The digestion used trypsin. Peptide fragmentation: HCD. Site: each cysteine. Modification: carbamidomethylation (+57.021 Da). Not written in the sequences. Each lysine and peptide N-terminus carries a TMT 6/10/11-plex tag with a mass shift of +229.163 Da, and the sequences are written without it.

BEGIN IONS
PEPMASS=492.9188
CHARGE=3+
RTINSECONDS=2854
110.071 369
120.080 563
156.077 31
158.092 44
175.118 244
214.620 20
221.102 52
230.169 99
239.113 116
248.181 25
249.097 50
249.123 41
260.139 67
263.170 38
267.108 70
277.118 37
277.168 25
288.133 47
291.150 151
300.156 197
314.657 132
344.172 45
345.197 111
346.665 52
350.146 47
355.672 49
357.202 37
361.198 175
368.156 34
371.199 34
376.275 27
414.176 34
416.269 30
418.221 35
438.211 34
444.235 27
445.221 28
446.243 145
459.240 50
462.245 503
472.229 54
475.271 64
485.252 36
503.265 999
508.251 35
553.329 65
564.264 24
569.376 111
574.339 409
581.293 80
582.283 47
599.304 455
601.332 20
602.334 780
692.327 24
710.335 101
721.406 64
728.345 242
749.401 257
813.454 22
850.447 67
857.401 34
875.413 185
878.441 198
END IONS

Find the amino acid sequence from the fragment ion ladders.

For the precursor at m/z 492.9188 in charge state 3+, the neutral mass is 1475.735 Da.

y series, C-terminal residue first, counted from water plus a proton (19.018):
y1 175.118: +156.100 = R
y2 361.198: +186.080 = W
y3 462.245: +101.047 = T
y4 599.304: +137.059 = H
y5 728.345: +129.041 = E
y6 875.413: +147.068 = F
From the last y ion to the whole peptide (MH+): 601.33 = perhaps W + W, after taking off the terminal +229.16

b series, N-terminal residue first, counted from a proton (1.007):
b1 345.197: +344.190 = D with the terminal +229.16
b2 446.243: +101.046 = T
b3 503.265: +57.022 = G
b4 602.334: +99.069 = V
b5 749.401: +147.067 = F
b6 878.441: +129.040 = E

The matching sequence is DTGVFEHTWR, which has a calculated mass of 1475.736 Da.

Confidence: secure, 99%
Ion assignments:
m/z 110.071: immonium H
m/z 120.080: immonium F
m/z 158.092: y1-NH3
m/z 175.118: y1
m/z 221.102: internal-HT-H2O
m/z 230.169: tag ion
m/z 239.113: internal-HT
m/z 249.097: internal-EH-H2O
m/z 249.123: internal-FE-CO
m/z 260.139: internal-TW-CO
m/z 267.108: internal-EH
m/z 277.118: internal-FE
m/z 288.133: internal-TW
m/z 291.150: y4-H2O++
m/z 300.156: y4++
m/z 344.172: y2-NH3
m/z 345.197: b1
m/z 350.146: internal-EHT-H2O
m/z 355.672: y5-H2O++
m/z 361.198: y2
m/z 368.156: internal-EHT
m/z 414.176: internal-FEH
m/z 438.211: y6++
m/z 444.235: y3-H2O
m/z 445.221: y3-NH3
m/z 446.243: b2
m/z 462.245: y3
m/z 475.271: a3
m/z 485.252: b3-H2O
m/z 503.265: b3
m/z 508.251: b7++
m/z 574.339: a4
m/z 581.293: y4-H2O
m/z 582.283: y4-NH3
m/z 599.304: y4
m/z 602.334: b4
m/z 710.335: y5-H2O
m/z 721.406: a5
m/z 728.345: y5
m/z 749.401: b5
m/z 850.447: a6
m/z 857.401: y6-H2O
m/z 875.413: y6
m/z 878.441: b6